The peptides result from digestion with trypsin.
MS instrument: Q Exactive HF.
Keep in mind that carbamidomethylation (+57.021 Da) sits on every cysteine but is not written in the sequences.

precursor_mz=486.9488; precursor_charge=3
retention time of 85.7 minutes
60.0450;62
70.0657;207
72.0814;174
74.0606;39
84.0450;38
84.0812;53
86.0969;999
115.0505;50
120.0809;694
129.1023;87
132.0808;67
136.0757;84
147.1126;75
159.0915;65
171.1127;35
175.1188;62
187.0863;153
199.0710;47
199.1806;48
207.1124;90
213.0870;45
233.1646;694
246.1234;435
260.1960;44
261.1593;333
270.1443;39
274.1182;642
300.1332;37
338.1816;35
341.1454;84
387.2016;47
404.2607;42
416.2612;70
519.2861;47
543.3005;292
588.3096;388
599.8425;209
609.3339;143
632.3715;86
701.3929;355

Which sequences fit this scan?
1) FIIPDQIIDRTK 0.99

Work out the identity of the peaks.
86.0969 Imm-L/I, 120.0809 Imm-F, 233.1646 a2, 261.1593 b2, 543.3005 y9^2+, 599.8425 y10^2+, 70.0657 Imm-P, 129.1023 y1-H2O, 632.3715 y5, 341.1454 internal PDQ, 147.1126 y1, 84.0812 Imm-K-NH3, 519.2861 y4, 213.0870 internal PD, 404.2607 y3, 74.0606 y1^2+, 84.0450 Imm-Q-NH3

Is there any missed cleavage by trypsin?
Count: 1. Location: after R10.

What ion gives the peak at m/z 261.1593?
That peak, m/z 261.1593, is b2: the first 2 residues (FI), charge 1+.

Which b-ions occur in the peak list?
b2.